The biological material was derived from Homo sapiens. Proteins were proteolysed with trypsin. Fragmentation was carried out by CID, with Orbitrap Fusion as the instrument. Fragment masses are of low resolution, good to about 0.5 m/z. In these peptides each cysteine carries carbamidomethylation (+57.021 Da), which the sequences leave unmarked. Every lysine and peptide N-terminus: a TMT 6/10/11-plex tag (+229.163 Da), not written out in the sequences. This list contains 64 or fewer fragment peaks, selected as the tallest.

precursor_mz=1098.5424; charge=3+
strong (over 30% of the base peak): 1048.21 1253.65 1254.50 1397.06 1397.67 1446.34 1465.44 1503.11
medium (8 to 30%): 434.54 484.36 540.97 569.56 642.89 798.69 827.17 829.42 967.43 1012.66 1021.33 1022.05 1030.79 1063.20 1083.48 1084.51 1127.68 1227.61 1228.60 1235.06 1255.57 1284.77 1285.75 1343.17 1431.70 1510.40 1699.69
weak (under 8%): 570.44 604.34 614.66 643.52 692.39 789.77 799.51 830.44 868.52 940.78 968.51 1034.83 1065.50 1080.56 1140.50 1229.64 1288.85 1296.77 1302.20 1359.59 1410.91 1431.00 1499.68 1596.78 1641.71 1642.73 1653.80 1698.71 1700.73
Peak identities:
604.34: b4
643.52: y19+++
692.39: y6
798.69: y15++
827.17: y16++
829.42: y7
830.44: y7 iso1
1021.33: y20++
1065.50: b9-H2O
1083.48: b9
1140.50: b10
1227.61: y11
1228.60: y11 iso1
1253.65: b11
1431.00: y29++
1641.71: b15
1698.71: b16
Proposed peptide: GFP[Oxidation]GPP[Oxidation]GPDGLP[Oxidation]GSMGPP[Oxidation]GTPSVDHGFLVTR - very low
Observed mass: 3292.605 Da